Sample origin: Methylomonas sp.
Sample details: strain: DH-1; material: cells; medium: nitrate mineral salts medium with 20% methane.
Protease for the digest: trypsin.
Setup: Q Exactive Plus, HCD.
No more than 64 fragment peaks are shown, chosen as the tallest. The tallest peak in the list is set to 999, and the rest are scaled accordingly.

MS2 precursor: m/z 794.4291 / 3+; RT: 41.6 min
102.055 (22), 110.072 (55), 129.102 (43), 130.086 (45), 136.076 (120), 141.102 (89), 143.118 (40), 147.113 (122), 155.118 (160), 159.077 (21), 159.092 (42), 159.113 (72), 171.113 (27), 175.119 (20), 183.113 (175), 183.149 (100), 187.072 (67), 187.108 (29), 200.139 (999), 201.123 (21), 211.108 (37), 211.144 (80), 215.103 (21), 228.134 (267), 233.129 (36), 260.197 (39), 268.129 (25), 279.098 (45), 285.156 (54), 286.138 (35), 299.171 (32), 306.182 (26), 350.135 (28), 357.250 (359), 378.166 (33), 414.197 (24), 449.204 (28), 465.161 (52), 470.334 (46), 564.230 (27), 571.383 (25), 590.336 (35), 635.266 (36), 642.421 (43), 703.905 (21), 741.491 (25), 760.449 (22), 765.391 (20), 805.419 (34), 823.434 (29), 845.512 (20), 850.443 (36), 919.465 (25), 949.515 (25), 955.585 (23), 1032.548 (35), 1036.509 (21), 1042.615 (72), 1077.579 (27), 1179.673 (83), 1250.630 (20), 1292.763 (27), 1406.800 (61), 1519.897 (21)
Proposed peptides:
1. NIGEYDVAINLHSDVVATLPIK, high, 99%
Modifications: none | Theoretical neutral mass: 2380.2638 Da | From protein: Large ribosomal subunit protein bL9 (rplI, A0A291IL68) | Order taken from the database: N1-I2, Y5-A8, D14-V15
Interpreted peaks:
102.055 22 imm E
110.072 55 imm H
129.102 43 y1-H2O
130.086 45 y1-NH3
136.076 120 imm Y
141.102 89 unknown
143.118 40 internal IG-CO
147.113 122 y1
155.118 160 unknown
159.077 21 internal GE-CO
159.092 42 unknown
159.113 72 unknown
171.113 27 internal IG
175.119 20 unknown
183.113 175 unknown
183.149 100 internal LP-CO
187.072 67 internal GE
187.108 29 internal DV-CO
200.139 999 a2
201.123 21 unknown
211.108 37 b2-NH3
211.144 80 internal LP
215.103 21 internal DV
228.134 267 b2
233.129 36 unknown
260.197 39 y2
268.129 25 b3-NH3
279.098 45 internal YD
285.156 54 b3
286.138 35 internal DVA
299.171 32 internal AIN
306.182 26 unknown
350.135 28 internal GEY
357.250 359 y3
378.166 33 internal YDV
414.197 24 b4
449.204 28 internal YDVA
465.161 52 internal GEYD
470.334 46 y4
564.230 27 unknown
571.383 25 y5
590.336 35 y11++
635.266 36 unknown
642.421 43 y6
703.905 21 y13++
741.491 25 y7
760.449 22 y14++
765.391 20 unknown
805.419 34 unknown
823.434 29 unknown
845.512 20 unknown
850.443 36 unknown
919.465 25 unknown
949.515 25 unknown
955.585 23 y9
1032.548 35 unknown
1036.509 21 unknown
1042.615 72 y10
1077.579 27 y20++
1179.673 83 y11
1250.630 20 unknown
1292.763 27 y12
1406.800 61 y13
1519.897 21 y14